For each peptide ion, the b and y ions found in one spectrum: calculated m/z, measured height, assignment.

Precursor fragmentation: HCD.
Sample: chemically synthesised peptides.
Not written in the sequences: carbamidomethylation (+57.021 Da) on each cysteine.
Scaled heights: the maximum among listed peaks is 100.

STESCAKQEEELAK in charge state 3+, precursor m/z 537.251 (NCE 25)
711.332: I = 100 = y12^2+
646.811: I = 38 = y11^2+
189.087: I = 23 = b2
761.856: I = 10 = y13^2+
603.295: I = 7 = y10^2+
523.280: I = 3 = y9^2+
718.362: I = 3 = y6
147.113: I = 2 = y1
218.150: I = 2 = y2
460.277: I = 2 = y4
487.761: I = 2 = y8^2+
589.319: I = 2 = y5
846.420: I = 2 = y7
318.130: I = 1 = b3
331.234: I = 1 = y3

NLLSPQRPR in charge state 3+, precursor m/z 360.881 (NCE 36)
370.712: I = 100 = y6^2+
327.196: I = 86 = y5^2+
272.172: I = 35 = y2
175.119: I = 31 = y1
427.254: I = 26 = y7^2+
653.384: I = 16 = y5
556.331: I = 6 = y4
278.669: I = 5 = y4^2+
428.273: I = 5 = y3
740.416: I = 5 = y6
228.134: I = 4 = b2
483.796: I = 4 = y8^2+
214.640: I = 2 = y3^2+

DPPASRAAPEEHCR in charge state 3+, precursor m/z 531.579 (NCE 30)
690.826: I = 100 = y12^2+
642.299: I = 9 = y11^2+
213.087: I = 6 = b2
414.177: I = 4 = y6^2+
827.346: I = 4 = y6
472.209: I = 2 = y3
601.251: I = 2 = y4
606.781: I = 2 = y10^2+

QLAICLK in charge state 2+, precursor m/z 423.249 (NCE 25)
604.349: I = 100 = y5
420.228: I = 92 = y3
533.312: I = 40 = y4
302.678: I = 20 = y5^2+
147.113: I = 11 = y1
260.197: I = 11 = y2
242.150: I = 8 = b2
717.433: I = 8 = y6
267.159: I = 3 = y4^2+
313.187: I = 3 = b3
359.220: I = 2 = y6^2+
426.271: I = 2 = b4
699.386: I = 2 = b6

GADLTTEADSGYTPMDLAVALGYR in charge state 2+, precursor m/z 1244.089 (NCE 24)
1205.635: I = 100 = y11
579.325: I = 51 = y5
1306.682: I = 51 = y12
395.204: I = 46 = y3
508.288: I = 24 = y4
1526.767: I = 24 = y14
1282.543: I = 22 = b13
678.393: I = 19 = y6
1613.799: I = 19 = y15
1728.826: I = 19 = y16
749.430: I = 18 = y7
1181.496: I = 16 = b12
1469.746: I = 15 = y13
1799.863: I = 15 = y17
458.225: I = 13 = b5
688.315: I = 12 = b7
759.352: I = 12 = b8
874.379: I = 12 = b9
961.411: I = 12 = b10
862.515: I = 11 = y8
175.119: I = 9 = y1
977.541: I = 8 = y9
1018.432: I = 8 = b11
1928.906: I = 7 = y18
559.272: I = 6 = b6
244.093: I = 5 = b3
338.182: I = 5 = y2
357.177: I = 5 = b4
1908.853: I = 5 = b19
1066.004: I = 3 = y20^2+
1015.480: I = 2 = y19^2+
1108.582: I = 2 = y10
1809.785: I = 2 = b18
1979.890: I = 2 = b20
1738.748: I = 1 = b17

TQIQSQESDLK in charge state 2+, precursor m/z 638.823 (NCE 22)
230.114: I = 100 = b2
1047.532: I = 52 = y9
934.448: I = 32 = y8
343.198: I = 27 = b3
806.389: I = 25 = y7
471.256: I = 10 = b4
524.269: I = 10 = y9^2+
260.197: I = 8 = y2
462.256: I = 6 = y4
591.298: I = 6 = y5
147.113: I = 5 = y1
588.299: I = 5 = y10^2+
719.357: I = 5 = y6
375.224: I = 3 = y3
558.288: I = 3 = b5
1017.448: I = 3 = b9
686.347: I = 2 = b6
815.389: I = 2 = b7
1130.532: I = 2 = b10

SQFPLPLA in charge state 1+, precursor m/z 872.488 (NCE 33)
300.192: I = 100 = y3
216.098: I = 57 = b2
363.166: I = 22 = b3
460.219: I = 14 = b4
510.329: I = 9 = y5
413.276: I = 5 = y4
573.303: I = 5 = b5
657.397: I = 5 = y6
203.139: I = 4 = y2

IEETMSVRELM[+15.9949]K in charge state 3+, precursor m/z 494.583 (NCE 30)
684.828: I = 100 = y11^2+
620.307: I = 88 = y10^2+
243.134: I = 37 = b2
555.786: I = 30 = y9^2+
878.476: I = 15 = y7
147.113: I = 13 = y1
505.262: I = 11 = y8^2+
1009.517: I = 10 = y8
692.376: I = 8 = y5
1110.565: I = 8 = y9
294.148: I = 7 = y2
1075.509: I = 7 = b9
946.466: I = 6 = b8
439.742: I = 5 = y7^2+
791.444: I = 5 = y6
407.232: I = 4 = y3
372.177: I = 1 = b3
538.258: I = 1 = b9^2+

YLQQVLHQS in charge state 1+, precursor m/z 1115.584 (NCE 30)
371.167: I = 100 = y3
632.340: I = 63 = b5
882.483: I = 56 = b7
1010.542: I = 44 = b8
533.272: I = 41 = b4
484.251: I = 38 = y4
405.213: I = 29 = b3
745.424: I = 26 = b6
583.320: I = 15 = y5
277.155: I = 14 = b2
234.108: I = 13 = y2
711.378: I = 7 = y6
839.437: I = 7 = y7

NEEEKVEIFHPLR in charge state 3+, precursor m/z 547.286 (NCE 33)
385.256: I = 100 = y3
522.315: I = 44 = y4
669.383: I = 36 = y5
911.510: I = 27 = y7
505.793: I = 21 = y8^2+
244.093: I = 19 = b2
261.661: I = 18 = y4^2+
569.840: I = 18 = y9^2+
698.883: I = 17 = y11^2+
782.467: I = 17 = y6
1010.578: I = 16 = y8
175.119: I = 14 = y1
634.362: I = 12 = y10^2+
858.384: I = 10 = b7
335.195: I = 8 = y5^2+
373.135: I = 8 = b3
391.737: I = 8 = y6^2+
456.259: I = 8 = y7^2+
763.404: I = 7 = y12^2+
971.468: I = 6 = b8
502.178: I = 4 = b4
729.341: I = 4 = b6
1118.536: I = 4 = b9
193.132: I = 3 = y3^2+
288.203: I = 3 = y2
429.696: I = 2 = b7^2+
628.301: I = 2 = b10^2+
630.273: I = 1 = b5
1138.673: I = 1 = y9

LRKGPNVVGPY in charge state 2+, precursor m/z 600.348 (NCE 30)
279.134: I = 100 = y2
336.155: I = 78 = y3
864.541: I = 77 = b8
921.563: I = 50 = b9
765.473: I = 22 = b7
432.774: I = 15 = b8^2+
383.240: I = 12 = b7^2+
461.285: I = 9 = b9^2+
509.811: I = 9 = b10^2+
435.224: I = 8 = y4
666.405: I = 6 = b6
270.192: I = 5 = b2
398.287: I = 4 = b3
182.081: I = 3 = y1
930.504: I = 3 = y9
455.309: I = 2 = b4
745.388: I = 2 = y7
802.409: I = 1 = y8

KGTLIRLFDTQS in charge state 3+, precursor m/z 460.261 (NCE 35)
522.814: I = 100 = b9^2+
106.050: I = 84 = y1
573.338: I = 34 = b10^2+
465.300: I = 33 = b8^2+
391.766: I = 18 = b7^2+
335.224: I = 15 = b6^2+
186.124: I = 14 = b2
1044.620: I = 11 = b9
400.255: I = 8 = b4
1145.668: I = 6 = b10
287.171: I = 4 = b3
546.806: I = 4 = y9^2+
637.367: I = 4 = b11^2+
669.441: I = 4 = b6
782.525: I = 4 = b7
929.593: I = 4 = b8
234.108: I = 3 = y2
513.340: I = 3 = b5

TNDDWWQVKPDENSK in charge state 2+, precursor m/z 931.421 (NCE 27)
689.310: I = 100 = y6
817.405: I = 83 = y7
708.849: I = 42 = y11^2+
1044.532: I = 42 = y9
1230.611: I = 42 = y10
916.473: I = 33 = y8
446.152: I = 25 = b4
477.230: I = 25 = y4
632.231: I = 25 = b5
766.362: I = 25 = y12^2+
1045.437: I = 25 = b8
234.145: I = 17 = y2
823.876: I = 17 = y13^2+
946.369: I = 17 = b7
1416.691: I = 17 = y11
216.098: I = 8 = b2
348.188: I = 8 = y3
818.310: I = 8 = b6
1385.612: I = 8 = b11

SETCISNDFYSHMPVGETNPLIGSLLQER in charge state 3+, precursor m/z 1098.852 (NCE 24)
802.442: I = 100 = y7
1125.663: I = 87 = y10
1352.655: I = 52 = y24^2+
563.335: I = 45 = y10^2+
915.526: I = 39 = y8
1085.446: I = 32 = b19^2+
1190.515: I = 19 = b21^2+
1247.057: I = 19 = b22^2+
745.420: I = 16 = y6
861.973: I = 16 = y16^2+
1239.706: I = 16 = y11
1309.139: I = 16 = y23^2+
1409.197: I = 16 = y25^2+
1489.213: I = 16 = y26^2+
478.160: I = 13 = b4
591.244: I = 13 = b5
1039.539: I = 13 = y19^2+
1526.817: I = 13 = y14
217.082: I = 10 = b2
545.304: I = 10 = y4
927.493: I = 10 = y17^2+
977.901: I = 10 = b17^2+
1028.425: I = 10 = b18^2+
1028.610: I = 10 = y9
1133.973: I = 10 = b20^2+
1194.604: I = 10 = y21^2+
1340.753: I = 10 = y12
318.130: I = 6 = b3
432.220: I = 6 = y3
884.869: I = 6 = b15^2+
1121.070: I = 6 = y20^2+
1252.118: I = 6 = y22^2+
1722.938: I = 6 = y16
1768.731: I = 6 = b15
304.162: I = 3 = y2
620.356: I = 3 = y11^2+
658.388: I = 3 = y5
1539.737: I = 3 = y27^2+
1572.609: I = 3 = b13